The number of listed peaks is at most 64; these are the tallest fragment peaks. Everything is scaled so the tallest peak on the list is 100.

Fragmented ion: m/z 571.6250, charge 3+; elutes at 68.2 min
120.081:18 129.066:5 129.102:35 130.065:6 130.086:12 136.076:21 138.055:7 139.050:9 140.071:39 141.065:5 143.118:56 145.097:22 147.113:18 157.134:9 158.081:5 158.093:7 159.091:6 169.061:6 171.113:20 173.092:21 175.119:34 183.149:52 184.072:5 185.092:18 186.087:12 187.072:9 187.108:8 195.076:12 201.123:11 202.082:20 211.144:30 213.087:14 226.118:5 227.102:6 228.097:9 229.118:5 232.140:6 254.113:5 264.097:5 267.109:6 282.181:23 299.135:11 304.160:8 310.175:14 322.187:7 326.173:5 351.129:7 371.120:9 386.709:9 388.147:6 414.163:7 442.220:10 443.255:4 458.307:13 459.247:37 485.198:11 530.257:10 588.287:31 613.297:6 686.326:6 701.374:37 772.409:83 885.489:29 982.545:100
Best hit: ETSNADIPLAIEHFR (prob. 0.99)
PTMs: none; Elemental formula: C75H117N21O25; Monoisotopic mass: 1711.8529 Da; Explained intensity: 57%; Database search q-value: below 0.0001; Protein's organism: Priestia megaterium
Explained peaks:
y8: 982.545
y6: 772.409
IP-CO internal: 183.149
y3: 459.247
y5: 701.374
y1: 175.119
y4: 588.287
IP internal: 211.144
y7: 885.489
PLA internal: 282.181
SN internal: 202.082
imm. F: 120.081
b2-H2O: 213.087
NA internal: 186.087
DI-CO internal: 201.123
b5-H2O: 485.198
y3-NH3: 442.220
AD internal: 187.072
y6++: 386.709
y1-NH3: 158.093
y2: 322.187
b4-H2O: 414.163
EH internal: 267.109
SNAD internal: 388.147
SN-H2O internal: 184.072
DI internal: 229.118
DIP internal: 326.173
y7++: 443.255

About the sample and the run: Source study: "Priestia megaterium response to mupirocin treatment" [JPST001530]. Sampled organism(s): Priestia megaterium NBRC 15308 = ATCC 14581. Sample details: strain: NBRC 15308 (ATCC 14581). Protease used: trypsin. The measurements were made on Q Exactive.